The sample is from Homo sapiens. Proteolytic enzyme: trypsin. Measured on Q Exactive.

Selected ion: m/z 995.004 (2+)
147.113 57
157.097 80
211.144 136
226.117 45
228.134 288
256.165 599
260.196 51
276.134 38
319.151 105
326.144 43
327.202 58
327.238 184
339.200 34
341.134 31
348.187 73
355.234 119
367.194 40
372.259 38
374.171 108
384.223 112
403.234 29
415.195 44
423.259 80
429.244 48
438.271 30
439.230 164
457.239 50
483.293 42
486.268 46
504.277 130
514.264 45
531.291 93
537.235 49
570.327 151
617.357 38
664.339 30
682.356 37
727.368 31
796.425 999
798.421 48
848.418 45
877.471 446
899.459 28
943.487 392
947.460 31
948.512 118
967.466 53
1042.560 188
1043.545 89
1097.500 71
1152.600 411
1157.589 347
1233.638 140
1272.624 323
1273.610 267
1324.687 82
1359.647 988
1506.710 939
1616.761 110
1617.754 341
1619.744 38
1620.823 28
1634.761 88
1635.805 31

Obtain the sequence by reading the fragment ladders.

Since the precursor at m/z 995.004 has charge 2+, its neutral mass is 1987.993 Da.

From a start of water plus a proton (19.018), the y ions read from the C-terminal end:
y1 147.113: +128.095 = K
y2 260.196: +113.083 = L/I
y3 423.259: +163.063 = Y
y4 570.327: +147.068 = F
y6 796.425: +226.098 = a gap, perhaps E + P
y7 943.487: +147.062 = F
y8 1042.560: +99.073 = V
y9 1157.589: +115.029 = D
y10 1272.624: +115.035 = possibly D
y11 1359.647: +87.023 = S
y12 1506.710: +147.063 = F
y13 1634.761: +128.051 = Q
The gap from the last y ion to the whole peptide (MH+) is 354.24, which corresponds to an open gap

b series, read from the N-terminus, beginning at a proton (1.007):
b? 157.097: +156.090 = a gap, perhaps R, or G + V
b? 256.165: +99.068 = V
b? 355.234: +99.069 = V
b? 483.293: +128.059 = Q

Combined: [156.090 Da]VVQFS[115.035 Da]DVF[226.098 Da]FYLK. These steps give only the mass of each gap. L = Leu or Ile.

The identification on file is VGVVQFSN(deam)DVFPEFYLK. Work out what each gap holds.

VG accounts for the 156.090 gap (calc. 156.090).
N(deam) accounts for the 115.035 gap (calc. 115.027).
PE accounts for the 226.098 gap (calc. 226.095).
Its calculated mass is 1987.993 Da, and the precursor gives 1987.993.

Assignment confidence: 99%
Marked peaks:
y1 147.113
b2 157.097
VQ internal 228.134
b3 256.165
y2 260.196
QF internal 276.134
VVQ internal 327.202
a4 327.238
b4 355.234
FPE internal 374.171
GVVQ internal 384.223
y3 423.259
b5 483.293
PEFY internal 537.235
y4 570.327
y6 796.425
y7 943.487
y8 1042.560
y9 1157.589
y10 1272.624
b12-NH3 1273.610
y11 1359.647
y12 1506.710
y13-H2O 1616.761
y13-NH3 1617.754
y13 1634.761